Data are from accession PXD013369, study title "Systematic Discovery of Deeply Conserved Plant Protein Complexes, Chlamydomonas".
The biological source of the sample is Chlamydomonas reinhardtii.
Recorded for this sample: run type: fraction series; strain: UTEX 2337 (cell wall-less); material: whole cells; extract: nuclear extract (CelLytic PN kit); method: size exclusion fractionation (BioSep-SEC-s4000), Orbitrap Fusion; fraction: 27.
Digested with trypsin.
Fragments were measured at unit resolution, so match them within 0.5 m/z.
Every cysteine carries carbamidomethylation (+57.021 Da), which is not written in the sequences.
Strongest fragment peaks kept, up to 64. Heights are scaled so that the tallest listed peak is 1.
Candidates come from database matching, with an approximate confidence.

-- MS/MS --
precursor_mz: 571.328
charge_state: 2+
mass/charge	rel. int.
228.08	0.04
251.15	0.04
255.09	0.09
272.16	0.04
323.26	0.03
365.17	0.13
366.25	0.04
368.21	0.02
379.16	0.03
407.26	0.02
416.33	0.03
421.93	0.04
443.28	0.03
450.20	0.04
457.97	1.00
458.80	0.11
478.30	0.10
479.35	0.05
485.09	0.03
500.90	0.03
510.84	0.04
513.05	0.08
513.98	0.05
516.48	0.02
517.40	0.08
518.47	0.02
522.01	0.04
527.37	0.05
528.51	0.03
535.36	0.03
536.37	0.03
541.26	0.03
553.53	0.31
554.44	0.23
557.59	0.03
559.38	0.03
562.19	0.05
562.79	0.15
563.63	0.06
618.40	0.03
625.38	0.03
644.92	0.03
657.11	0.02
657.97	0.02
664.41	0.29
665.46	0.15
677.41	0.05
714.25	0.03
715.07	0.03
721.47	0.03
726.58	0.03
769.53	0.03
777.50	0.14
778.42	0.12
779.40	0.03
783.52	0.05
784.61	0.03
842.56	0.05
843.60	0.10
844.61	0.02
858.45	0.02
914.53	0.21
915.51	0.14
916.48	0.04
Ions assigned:
- y3 +QLR, 416.33
- y4 +T, 517.40
- y5 +F, 664.41
- y6 +I, 777.50
- y7 +H, 914.53
- y7^2, 457.97
- b2 +VQ, 228.08
- b3 +H, 365.17
- b4 +I, 478.30
- b5 +F, 625.38
- b3 isotope, 366.25
- y4 isotope, 518.47
- y5 isotope, 665.46
- y7 isotope, 915.51
Rank 1: VQHIFTQLR 0.99
Mods: none; Molecular formula: C52H84N16O13; Calculated mass: 1140.6404 Da; Explained intensity: 48%; Backbone bonds with an ion: 5 of 8; From protein: Uncharacterized protein (CHLRE_02g087600v5, A0A2K3E133); Residues: 754-762; Residues the ladder does not order: V1-Q2, Q7-R9